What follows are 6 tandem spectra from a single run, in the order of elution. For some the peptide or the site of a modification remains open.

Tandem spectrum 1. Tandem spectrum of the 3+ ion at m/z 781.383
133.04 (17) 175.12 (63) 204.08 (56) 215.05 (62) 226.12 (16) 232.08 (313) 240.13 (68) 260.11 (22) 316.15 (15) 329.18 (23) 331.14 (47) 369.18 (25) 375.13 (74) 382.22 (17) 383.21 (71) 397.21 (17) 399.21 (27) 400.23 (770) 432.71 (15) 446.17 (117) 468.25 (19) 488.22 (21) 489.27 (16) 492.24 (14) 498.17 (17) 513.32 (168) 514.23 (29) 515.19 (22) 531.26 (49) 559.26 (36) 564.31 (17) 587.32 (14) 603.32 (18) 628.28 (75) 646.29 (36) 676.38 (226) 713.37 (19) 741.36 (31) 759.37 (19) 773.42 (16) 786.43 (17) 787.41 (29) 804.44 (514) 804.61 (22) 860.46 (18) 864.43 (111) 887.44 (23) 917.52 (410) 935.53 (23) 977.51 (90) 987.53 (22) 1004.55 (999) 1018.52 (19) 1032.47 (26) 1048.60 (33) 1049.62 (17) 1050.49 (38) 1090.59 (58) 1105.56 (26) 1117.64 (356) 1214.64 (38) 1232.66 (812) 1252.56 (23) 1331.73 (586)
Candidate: unassigned
Several fragments fit a peptide of similar m/z: AC[Carbamidomethyl]VDLSIQYIPQR, 2+, precursor 781.90. Ions: y1+ 175.12, b2+ 232.08, b3+ 331.14, y3+ 400.23, b4+ 446.17, y4+ 513.32, b5+ 559.26, b6+ 646.29, y5+ 676.38, b7+ 759.37, y6+ 804.44, y7+ 917.52, y8+ 1004.55, b9+ 1050.49, y9+ 1117.64, y10+ 1232.66, y11+ 1331.73

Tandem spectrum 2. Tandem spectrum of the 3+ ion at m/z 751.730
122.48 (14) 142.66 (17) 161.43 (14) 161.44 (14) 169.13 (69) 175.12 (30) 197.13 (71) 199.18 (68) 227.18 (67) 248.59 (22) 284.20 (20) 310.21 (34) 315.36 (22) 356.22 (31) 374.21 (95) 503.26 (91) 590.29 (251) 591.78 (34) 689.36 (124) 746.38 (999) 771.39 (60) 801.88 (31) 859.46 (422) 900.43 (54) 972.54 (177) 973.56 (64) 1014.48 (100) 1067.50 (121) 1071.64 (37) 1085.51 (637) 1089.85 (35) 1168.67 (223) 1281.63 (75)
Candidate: unidentified

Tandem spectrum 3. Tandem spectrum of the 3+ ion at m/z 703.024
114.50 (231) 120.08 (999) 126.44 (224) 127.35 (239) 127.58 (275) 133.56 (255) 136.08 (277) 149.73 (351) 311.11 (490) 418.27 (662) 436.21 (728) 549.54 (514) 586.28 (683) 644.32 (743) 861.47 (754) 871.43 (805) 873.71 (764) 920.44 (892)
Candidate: VGNDFSSVKYIDRDNHLK (prob. 0.30)
Labelled peaks:
m/z 120.08: imm F
m/z 136.08: imm Y
m/z 861.47: y14++

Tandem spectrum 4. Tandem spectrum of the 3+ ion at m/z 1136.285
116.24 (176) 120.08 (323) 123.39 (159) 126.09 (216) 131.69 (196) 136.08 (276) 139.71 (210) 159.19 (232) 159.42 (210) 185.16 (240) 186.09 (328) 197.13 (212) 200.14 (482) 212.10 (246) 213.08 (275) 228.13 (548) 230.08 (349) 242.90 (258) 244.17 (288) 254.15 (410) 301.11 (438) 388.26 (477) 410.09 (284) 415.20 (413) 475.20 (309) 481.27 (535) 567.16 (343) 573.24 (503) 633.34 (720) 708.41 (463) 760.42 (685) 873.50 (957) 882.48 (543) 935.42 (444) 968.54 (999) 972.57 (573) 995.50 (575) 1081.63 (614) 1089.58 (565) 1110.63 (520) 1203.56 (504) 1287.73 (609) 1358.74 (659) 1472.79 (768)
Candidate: unknown

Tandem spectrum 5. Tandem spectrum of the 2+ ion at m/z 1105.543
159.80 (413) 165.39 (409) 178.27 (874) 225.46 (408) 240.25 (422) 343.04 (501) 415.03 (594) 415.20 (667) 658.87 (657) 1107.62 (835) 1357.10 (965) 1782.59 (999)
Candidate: no reliable match

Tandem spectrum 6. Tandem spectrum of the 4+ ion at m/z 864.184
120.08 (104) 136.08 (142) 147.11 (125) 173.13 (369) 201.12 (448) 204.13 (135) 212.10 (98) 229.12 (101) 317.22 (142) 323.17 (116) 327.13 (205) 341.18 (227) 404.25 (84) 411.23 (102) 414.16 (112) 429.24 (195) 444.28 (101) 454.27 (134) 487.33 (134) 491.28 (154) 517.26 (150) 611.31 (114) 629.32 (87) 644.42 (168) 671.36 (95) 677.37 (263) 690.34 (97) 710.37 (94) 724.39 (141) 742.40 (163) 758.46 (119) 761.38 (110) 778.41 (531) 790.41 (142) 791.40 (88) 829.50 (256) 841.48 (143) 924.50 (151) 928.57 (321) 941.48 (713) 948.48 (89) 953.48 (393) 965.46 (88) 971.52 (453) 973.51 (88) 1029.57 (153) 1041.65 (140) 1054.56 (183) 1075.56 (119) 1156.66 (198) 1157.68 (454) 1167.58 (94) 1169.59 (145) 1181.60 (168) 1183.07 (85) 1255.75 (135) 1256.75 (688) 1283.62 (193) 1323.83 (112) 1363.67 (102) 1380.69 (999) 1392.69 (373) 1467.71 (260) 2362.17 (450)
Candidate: not identified

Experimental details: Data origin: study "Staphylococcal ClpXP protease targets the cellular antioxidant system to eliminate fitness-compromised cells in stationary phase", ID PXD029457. Derived from Staphylococcus aureus. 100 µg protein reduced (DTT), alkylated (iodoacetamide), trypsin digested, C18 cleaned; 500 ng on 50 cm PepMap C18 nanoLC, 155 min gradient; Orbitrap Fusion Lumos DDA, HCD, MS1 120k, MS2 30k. Digestion protease: trypsin. Instrument | Orbitrap Fusion Lumos.